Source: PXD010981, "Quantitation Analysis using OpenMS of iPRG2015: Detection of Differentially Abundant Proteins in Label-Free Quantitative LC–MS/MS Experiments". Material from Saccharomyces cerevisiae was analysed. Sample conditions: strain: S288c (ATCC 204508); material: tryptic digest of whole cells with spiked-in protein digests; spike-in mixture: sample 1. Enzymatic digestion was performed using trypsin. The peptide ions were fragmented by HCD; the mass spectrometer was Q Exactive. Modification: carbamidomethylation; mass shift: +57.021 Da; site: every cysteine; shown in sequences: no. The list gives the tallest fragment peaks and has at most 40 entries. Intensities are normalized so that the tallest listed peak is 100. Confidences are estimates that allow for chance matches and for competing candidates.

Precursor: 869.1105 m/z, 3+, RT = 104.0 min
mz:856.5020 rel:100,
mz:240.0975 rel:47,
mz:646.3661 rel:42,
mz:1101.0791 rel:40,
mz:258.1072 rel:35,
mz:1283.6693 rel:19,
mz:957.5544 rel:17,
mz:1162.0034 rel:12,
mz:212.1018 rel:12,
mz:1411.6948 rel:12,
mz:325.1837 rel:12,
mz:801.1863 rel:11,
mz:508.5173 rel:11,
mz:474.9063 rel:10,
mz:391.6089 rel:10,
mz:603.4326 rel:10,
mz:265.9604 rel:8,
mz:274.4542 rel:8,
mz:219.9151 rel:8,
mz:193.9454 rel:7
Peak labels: 212.10 internal PN | 240.10 b(2)-18 | 258.11 b(2) | 325.18 internal PNL | 646.37 y(5) | 856.50 y(7) | 957.55 y(8) | 1101.08 y(18)^2 | 1283.67 y(10)
Proposed sequence: EQFPNLQSHLQYYTPLPFLNR
Conf.: 90%
PTMs: none | Molecular formula: C122H177N31O33 | Explained intensity: 75% | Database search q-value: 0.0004 | Protein: Regulator of calcineurin 2 (RCN2, Q12044) | Taxon: Saccharomyces cerevisiae